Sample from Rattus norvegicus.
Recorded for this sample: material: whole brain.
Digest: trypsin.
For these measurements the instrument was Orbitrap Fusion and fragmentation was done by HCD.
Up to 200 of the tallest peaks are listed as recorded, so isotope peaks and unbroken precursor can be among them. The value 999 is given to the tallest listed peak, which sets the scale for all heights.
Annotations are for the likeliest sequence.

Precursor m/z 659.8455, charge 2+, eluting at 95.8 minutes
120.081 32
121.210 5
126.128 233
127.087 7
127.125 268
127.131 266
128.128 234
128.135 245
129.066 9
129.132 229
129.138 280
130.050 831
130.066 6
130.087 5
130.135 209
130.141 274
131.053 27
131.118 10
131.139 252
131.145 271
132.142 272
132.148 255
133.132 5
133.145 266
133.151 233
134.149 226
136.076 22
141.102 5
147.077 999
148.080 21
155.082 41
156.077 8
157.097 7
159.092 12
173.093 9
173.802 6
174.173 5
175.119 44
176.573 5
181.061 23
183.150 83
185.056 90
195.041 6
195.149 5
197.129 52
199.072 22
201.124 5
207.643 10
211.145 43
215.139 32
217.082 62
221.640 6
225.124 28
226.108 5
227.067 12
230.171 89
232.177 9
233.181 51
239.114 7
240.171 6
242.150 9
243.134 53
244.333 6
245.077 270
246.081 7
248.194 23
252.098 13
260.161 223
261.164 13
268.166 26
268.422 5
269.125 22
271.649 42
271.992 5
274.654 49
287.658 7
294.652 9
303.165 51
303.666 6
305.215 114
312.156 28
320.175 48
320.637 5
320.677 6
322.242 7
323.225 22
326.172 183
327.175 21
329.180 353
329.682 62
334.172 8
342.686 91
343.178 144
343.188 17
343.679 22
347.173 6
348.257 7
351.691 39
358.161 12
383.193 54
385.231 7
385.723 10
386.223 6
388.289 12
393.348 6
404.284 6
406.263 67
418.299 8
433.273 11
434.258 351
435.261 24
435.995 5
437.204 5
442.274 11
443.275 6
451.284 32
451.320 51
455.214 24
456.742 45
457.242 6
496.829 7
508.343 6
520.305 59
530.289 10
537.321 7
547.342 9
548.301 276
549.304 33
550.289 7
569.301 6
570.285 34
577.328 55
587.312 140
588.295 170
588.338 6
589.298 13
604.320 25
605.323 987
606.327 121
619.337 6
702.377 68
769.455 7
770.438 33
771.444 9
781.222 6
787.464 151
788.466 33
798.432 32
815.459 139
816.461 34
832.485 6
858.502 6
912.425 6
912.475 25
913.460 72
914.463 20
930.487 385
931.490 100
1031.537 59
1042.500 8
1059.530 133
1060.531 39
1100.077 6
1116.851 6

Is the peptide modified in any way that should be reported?
Yes: a TMTpro tag on the N-terminus.

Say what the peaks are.
126.128 [reporter], 127.087 [internal-GP-CO], 127.125 [reporter], 127.131 [reporter], 128.128 [reporter], 128.135 [reporter], 129.066 [y1-H2O], 129.132 [reporter], 129.138 [reporter], 130.135 [reporter], 130.141 [reporter], 131.139 [reporter], 131.145 [reporter], 132.142 [reporter], 132.148 [reporter], 133.145 [reporter], 133.151 [reporter], 134.149 [reporter], 147.077 [y1], 148.080 [y1 isotope], 155.082 [internal-GP], 183.150 [internal-PL-CO], 211.145 [internal-PL], 217.082 [internal-DE-CO], 227.067 [internal-DE-H2O], 242.150 [y2-H2O], 243.134 [y2-NH3], 245.077 [internal-DE], 246.081 [internal-DE isotope], 260.161 [y2], 261.164 [y2 isotope], 268.166 [internal-GPL], 269.125 [internal-NGP], 305.215 [intact tag], 326.172 [internal-PLD], 327.175 [internal-PLD isotope], 358.161 [internal-LDE], 383.193 [internal-GPLD], 406.263 [a1], 434.258 [b1], 435.261 [b1 isotope], 455.214 [internal-PLDE], 520.305 [a2], 530.289 [b2-H2O], 548.301 [b2], 549.304 [b2 isotope], 577.328 [a3], 587.312 [b3-H2O], 588.295 [b3-NH3], 589.298 [b3-NH3 isotope], 605.323 [b3], 606.327 [b3 isotope], 702.377 [b4], 787.464 [a5], 788.466 [a5 isotope], 798.432 [b5-NH3], 815.459 [b5], 816.461 [b5 isotope], 912.475 [b6-H2O], 913.460 [b6-NH3], 914.463 [b6-NH3 isotope], 930.487 [b6], 931.490 [b6 isotope], 1031.537 [a7], 1042.500 [b7-NH3], 1059.530 [b7], 1060.531 [b7 isotope]

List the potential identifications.
* [TMTpro]-ENGPLDELQ, confident

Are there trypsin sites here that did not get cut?
No.